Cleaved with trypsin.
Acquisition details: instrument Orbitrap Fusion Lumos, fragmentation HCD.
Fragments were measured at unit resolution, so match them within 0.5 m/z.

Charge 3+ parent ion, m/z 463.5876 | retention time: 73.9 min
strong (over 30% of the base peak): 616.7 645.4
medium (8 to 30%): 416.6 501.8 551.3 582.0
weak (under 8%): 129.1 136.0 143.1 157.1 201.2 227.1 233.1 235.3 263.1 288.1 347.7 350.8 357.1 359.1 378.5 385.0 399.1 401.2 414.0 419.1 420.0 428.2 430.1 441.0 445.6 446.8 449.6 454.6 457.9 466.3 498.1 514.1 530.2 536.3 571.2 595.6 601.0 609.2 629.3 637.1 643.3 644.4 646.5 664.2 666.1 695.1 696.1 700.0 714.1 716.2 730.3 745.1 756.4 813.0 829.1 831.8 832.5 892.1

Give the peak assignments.
263.1 (y2 +PF), 419.1 (y3 +R), 582.0 (y4 +Y), 416.6 (y6++ +HL), 501.8 (y8++ +AV), 551.3 (y9++ +V), 616.7 (y10++ +M), 645.4 (y11++ +G), 157.1 (b2 +VG), 288.1 (b3 +M), 136.0 (Imm-Y)

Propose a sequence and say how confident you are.
VGMVAVHLYRPF - very high, 99%

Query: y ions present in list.
y2, y3, y4, y6, y8, y9, y10 and y11.

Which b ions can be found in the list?
b2 and b3.